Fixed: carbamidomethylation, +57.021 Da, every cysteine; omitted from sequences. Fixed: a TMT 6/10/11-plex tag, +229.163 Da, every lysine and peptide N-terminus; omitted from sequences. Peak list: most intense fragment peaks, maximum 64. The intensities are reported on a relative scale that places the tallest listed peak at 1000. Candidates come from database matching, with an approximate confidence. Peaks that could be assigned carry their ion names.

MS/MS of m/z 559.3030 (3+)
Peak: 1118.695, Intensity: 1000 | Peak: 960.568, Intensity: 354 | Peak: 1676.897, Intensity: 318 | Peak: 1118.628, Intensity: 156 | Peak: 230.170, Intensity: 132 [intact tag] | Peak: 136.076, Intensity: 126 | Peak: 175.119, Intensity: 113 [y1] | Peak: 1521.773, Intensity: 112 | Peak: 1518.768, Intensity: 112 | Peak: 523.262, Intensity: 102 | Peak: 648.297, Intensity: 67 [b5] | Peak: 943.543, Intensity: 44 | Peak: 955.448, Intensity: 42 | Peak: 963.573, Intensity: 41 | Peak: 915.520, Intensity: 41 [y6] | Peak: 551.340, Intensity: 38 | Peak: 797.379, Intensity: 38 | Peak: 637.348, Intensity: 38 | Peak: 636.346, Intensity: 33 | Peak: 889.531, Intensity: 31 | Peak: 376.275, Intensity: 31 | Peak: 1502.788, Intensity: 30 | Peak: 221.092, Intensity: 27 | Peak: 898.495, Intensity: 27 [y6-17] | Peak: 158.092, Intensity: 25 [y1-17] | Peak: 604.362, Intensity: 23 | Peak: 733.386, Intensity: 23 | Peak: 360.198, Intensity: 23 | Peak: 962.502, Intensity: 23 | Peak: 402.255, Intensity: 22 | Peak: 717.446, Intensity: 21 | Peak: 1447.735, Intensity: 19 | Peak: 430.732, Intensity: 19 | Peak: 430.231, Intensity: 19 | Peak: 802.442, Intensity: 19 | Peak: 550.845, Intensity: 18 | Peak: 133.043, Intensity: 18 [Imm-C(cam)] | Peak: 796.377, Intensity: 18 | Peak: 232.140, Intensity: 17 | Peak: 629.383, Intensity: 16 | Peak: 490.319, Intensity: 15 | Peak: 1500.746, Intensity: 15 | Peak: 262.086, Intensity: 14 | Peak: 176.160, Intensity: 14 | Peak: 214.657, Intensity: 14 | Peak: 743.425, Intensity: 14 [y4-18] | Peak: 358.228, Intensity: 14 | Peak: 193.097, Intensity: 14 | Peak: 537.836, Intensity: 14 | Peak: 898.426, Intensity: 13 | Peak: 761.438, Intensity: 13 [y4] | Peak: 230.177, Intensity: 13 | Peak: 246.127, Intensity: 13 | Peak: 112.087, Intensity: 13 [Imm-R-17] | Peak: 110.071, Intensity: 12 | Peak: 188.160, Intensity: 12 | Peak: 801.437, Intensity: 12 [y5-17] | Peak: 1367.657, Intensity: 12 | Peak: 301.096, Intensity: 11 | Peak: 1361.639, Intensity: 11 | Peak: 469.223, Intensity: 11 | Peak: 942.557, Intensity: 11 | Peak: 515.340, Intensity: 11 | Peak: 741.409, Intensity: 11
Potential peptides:
1. GCGSGLPGKNDR | 0.90
PTMs: only the fixed ones
Chemical formula: C63[13C]8H120N20[15N]2O22S
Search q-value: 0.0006
Protein match: Ly6/PLAUR domain-containing protein 3 (LYPD3, O95274)

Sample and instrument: The sample was prepared from Homo sapiens. The sample: material: esophageal biopsy; multiplexed: Barrett's esophagus, paired adjacent normal and non-Barrett's control biopsies. Digest: trypsin. Spectra were acquired on Q Exactive HF-X. Note that fragments of known charge are reported as if singly charged.